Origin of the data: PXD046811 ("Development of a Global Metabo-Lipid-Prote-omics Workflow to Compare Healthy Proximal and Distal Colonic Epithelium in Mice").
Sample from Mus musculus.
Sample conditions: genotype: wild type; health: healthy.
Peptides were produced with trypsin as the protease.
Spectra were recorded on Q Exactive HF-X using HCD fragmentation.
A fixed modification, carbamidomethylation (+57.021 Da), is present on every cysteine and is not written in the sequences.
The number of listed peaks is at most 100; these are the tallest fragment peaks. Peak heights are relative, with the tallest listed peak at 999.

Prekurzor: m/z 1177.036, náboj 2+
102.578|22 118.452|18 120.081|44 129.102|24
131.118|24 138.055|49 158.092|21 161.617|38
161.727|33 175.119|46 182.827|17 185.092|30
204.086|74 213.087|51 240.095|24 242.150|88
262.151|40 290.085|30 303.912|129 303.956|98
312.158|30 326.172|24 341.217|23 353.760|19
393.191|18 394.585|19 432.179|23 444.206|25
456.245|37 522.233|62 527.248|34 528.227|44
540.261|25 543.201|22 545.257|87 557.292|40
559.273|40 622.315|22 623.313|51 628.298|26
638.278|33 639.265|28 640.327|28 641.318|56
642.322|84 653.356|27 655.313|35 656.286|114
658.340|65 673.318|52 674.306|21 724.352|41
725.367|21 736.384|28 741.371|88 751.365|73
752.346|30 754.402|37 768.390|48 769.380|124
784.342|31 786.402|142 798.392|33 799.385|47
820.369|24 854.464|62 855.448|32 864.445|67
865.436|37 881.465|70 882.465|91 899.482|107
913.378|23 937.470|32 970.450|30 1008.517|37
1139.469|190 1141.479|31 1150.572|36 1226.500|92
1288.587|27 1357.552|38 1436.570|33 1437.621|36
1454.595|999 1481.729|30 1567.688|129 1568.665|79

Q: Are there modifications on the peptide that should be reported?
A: Negative.

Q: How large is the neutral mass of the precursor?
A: 2352.057 Da, the result of (m/z minus 1.00728) times 2.

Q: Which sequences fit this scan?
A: LQTTDNLLPMSPEEFDEMSR (99%)

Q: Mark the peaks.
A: 1454.595 [y12], 1139.469 [y9], 786.402 [b7], 1567.688 [y13], 769.380 [b7-NH3], 656.286 [b6-NH3], 899.482 [b8], 1226.500 [y10], 882.465 [b8-NH3], 242.150 [b2], 881.465 [b8-H2O], 522.233 [y4], 673.318 [b6], 768.390 [b7-H2O], 175.119 [y1], 120.081 [immonium F], 559.273 [b5], 262.151 [y2], 1357.552 [y11], 456.245 [int(DNLL)], 655.313 [b6-H2O], 1436.570 [y12-H2O], 784.342 [y6], 185.092 [int(SP)], 444.206 [int(TDNL)], 326.172 [b3-NH3], 341.217 [int(NLL)], 913.378 [y7], 158.092 [y1-NH3], 393.191 [y3]

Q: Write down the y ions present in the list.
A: y1, y2, y3, y4, y6, y7, y9, y10, y11, y12 and y13.

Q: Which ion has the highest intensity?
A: Ion y12 is the peak at m/z 1454.595: the last 12 residues (PMSPEEFDEMSR), charge 1+.